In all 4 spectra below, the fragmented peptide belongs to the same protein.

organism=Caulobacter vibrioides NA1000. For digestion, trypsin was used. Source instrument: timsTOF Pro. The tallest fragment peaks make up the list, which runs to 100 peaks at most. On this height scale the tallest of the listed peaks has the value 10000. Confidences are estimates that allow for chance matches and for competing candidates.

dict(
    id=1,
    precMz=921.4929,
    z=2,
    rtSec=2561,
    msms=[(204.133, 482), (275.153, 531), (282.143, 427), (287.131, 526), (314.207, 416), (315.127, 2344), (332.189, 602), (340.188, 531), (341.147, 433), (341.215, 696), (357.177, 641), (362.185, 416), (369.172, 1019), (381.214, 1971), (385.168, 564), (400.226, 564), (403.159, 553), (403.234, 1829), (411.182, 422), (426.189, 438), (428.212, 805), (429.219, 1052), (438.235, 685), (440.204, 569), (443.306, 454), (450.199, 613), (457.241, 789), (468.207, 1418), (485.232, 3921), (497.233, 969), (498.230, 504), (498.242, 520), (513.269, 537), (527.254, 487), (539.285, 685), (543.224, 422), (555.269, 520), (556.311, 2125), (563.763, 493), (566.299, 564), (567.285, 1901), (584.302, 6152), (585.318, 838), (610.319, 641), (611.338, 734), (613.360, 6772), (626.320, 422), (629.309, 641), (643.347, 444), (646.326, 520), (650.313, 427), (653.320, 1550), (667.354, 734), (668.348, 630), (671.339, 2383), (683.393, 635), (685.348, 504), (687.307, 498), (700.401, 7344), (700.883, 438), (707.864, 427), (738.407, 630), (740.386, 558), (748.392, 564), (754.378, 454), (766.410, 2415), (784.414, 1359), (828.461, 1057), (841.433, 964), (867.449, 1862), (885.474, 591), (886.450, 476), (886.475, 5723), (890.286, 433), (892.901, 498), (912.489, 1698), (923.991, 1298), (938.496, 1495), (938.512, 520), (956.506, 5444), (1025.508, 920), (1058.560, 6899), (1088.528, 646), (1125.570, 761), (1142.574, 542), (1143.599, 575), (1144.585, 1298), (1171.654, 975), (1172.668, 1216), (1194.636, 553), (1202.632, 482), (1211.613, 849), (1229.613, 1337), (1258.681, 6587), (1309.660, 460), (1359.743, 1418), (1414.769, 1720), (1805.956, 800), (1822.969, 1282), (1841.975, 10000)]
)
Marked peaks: 204.133 (y2 +GK); 332.189 (y3 +Q); 403.234 (y4 +A); 613.360 (y6 +PL); 700.401 (y7 +S); 886.475 (y8 +W); 1058.560 (y10 +TA); 1171.654 (y11 +I); 1258.681 (y12 +S); 1414.769 (y14 +GV); 828.461 (y16^2 +QL); 315.127 (b3 +ADQ); 428.212 (b4 +L); 485.232 (b5 +G); 584.302 (b6 +V); 671.339 (b7 +S); 784.414 (b8 +I); 885.474 (b9 +T); 956.506 (b10 +A); 1142.574 (b11 +W); 1229.613 (b12 +S); 411.182 (b4-17); 468.207 (b5-17); 566.299 (b6-18); 567.285 (b6-17); 653.320 (b7-18); 766.410 (b8-18); 867.449 (b9-18); 938.496 (b10-18); 1125.570 (b11-17); 1211.613 (b12-18); 1309.660 (b13-17); 287.131 (a3); 457.241 (a5); 556.311 (a6); 912.489 (p-18^2); 1841.975 (p); 357.177 (internal DQL)
Ranked matches:
1. ADQLGVSITAWSPLAQGK (0.99)

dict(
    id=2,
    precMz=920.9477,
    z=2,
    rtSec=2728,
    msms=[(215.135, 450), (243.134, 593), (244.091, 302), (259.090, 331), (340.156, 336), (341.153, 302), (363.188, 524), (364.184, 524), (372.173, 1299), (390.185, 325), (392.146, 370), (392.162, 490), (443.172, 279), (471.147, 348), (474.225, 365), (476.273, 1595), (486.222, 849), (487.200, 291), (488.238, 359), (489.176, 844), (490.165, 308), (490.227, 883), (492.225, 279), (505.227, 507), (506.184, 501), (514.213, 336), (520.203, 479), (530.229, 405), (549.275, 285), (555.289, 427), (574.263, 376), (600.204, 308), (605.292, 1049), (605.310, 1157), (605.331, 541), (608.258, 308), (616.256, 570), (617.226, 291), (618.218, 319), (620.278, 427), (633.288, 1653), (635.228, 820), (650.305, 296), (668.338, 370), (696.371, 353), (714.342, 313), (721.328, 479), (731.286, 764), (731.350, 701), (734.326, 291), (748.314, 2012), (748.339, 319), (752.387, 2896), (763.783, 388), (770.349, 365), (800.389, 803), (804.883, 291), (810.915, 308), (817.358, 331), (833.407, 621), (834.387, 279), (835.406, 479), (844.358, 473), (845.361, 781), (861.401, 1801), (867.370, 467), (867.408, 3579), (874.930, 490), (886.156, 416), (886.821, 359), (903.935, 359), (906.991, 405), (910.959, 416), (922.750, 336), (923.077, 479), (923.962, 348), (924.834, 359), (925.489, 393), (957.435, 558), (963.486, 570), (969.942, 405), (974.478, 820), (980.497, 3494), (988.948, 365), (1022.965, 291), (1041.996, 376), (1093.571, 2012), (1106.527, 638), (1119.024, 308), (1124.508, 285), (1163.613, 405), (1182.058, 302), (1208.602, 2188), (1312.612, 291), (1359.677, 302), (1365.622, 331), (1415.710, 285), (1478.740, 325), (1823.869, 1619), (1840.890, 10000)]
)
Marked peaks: 363.188 (y3 +SEK); 476.273 (y4 +L); 605.310 (y5 +E); 752.387 (y6 +F); 867.408 (y7 +D); 980.497 (y8 +L); 1093.571 (y9 +I); 1208.602 (y10 +D); 243.134 (b2 +IE); 372.173 (b3 +E); 486.222 (b4 +N); 633.288 (b5 +F); 748.314 (b6 +D); 861.401 (b7 +I); 974.478 (b8 +L); 1365.622 (b11 +DFE); 616.256 (b5-17); 731.286 (b6-17); 844.358 (b7-17); 215.135 (a2); 605.292 (a5); 833.407 (a7); 1840.890 (p); 392.146 (internal DFE); 490.227 (internal NFDI); 505.227 (internal LDFE); 506.184 (internal ENFD); 520.203 (internal EENF)
Ranked matches:
1. IEENFDILDFELSEK (0.99)

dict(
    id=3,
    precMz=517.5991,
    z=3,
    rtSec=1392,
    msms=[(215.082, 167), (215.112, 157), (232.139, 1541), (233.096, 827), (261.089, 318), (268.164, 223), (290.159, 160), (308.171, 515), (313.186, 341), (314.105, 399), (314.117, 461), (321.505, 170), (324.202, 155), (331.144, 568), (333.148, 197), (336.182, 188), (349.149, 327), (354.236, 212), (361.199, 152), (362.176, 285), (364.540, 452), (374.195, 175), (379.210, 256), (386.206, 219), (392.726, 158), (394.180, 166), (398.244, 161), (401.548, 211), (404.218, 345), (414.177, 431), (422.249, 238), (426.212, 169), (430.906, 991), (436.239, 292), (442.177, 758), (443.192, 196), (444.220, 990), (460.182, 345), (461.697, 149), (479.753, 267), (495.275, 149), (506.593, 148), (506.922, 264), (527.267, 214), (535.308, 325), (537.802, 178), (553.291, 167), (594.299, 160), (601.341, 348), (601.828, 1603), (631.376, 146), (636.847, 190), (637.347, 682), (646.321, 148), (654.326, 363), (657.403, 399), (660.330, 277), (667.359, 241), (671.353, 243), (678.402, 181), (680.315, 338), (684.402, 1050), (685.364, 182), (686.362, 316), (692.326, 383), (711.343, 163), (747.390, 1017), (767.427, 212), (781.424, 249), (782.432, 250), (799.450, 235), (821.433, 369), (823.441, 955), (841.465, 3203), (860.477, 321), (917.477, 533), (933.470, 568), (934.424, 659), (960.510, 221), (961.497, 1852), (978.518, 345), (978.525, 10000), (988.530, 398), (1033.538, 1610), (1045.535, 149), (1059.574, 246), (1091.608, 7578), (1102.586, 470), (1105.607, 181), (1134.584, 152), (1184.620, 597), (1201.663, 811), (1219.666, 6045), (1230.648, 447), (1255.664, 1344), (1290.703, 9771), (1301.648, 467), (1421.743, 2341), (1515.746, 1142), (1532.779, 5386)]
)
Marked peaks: 232.139 (y2 +GR); 444.220 (y4 +PD); 671.353 (y6 +AR); 336.182 (y6^2); 392.726 (y7^2 +L); 841.465 (y8 +G); 978.525 (y9 +H); 1091.608 (y10 +I); 1219.666 (y11 +Q); 1290.703 (y12 +A); 430.906 (y12^3); 1421.743 (y13 +M); 261.089 (b2 +EM); 460.182 (b4 +AQ); 660.330 (b12^2); 215.112 (y2-17); 426.212 (y4-18); 654.326 (y6-17); 960.510 (y9-18); 961.497 (y9-17); 1201.663 (y11-18); 601.828 (y11-17^2); 636.847 (y12-18^2); 637.347 (y12-17^2); 314.117 (b3-18); 442.177 (b4-18); 933.470 (b9-18); 594.299 (b11-17^2); 1301.648 (b12-18); 233.096 (a2); 308.171 (internal IHG); 313.186 (internal AQI); 331.144 (internal MAQ); 379.210 (internal QIH)
Ranked matches:
1. EMAQIHGLARPDGR (0.99)

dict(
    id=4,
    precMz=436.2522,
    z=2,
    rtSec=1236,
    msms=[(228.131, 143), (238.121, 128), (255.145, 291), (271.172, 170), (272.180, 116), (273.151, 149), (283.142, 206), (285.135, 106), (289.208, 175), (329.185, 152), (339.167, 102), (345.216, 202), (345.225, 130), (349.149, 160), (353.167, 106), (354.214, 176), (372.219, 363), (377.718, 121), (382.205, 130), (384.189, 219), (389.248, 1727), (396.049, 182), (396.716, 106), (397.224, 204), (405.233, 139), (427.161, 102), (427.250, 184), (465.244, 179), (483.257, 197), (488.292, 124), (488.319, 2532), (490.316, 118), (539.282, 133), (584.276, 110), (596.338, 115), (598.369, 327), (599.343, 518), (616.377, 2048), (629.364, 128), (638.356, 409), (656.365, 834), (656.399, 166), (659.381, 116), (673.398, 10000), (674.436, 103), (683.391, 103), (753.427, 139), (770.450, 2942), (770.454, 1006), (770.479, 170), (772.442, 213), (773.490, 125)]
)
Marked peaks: 389.248 (y3 +TLR); 488.319 (y4 +V); 616.377 (y5 +Q); 673.398 (y6 +G); 770.454 (y7 +P); 384.189 (b4); 483.257 (b5 +V); 271.172 (y2-17); 372.219 (y3-17); 598.369 (y5-18); 656.365 (y6-17); 753.427 (y7-17); 238.121 (b3-18); 465.244 (b5-18); 228.131 (a3); 427.250 (p-18^2); 283.142 (internal PGQ); 596.338 (internal PGQVTL)
Ranked matches:
1. TPGQVTLR (0.99)

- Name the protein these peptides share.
  2,5-diketo-D-gluconic acid reductase (CCNA_03541, A0A0H3CDD0).

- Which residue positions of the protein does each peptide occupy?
  ADQLGVSITAWSPLAQGK (177-194), TPGQVTLR (211-218), IEENFDILDFELSEK (237-251), EMAQIHGLARPDGR (252-265).

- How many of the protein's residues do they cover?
  55 of 279 residues covered (20%).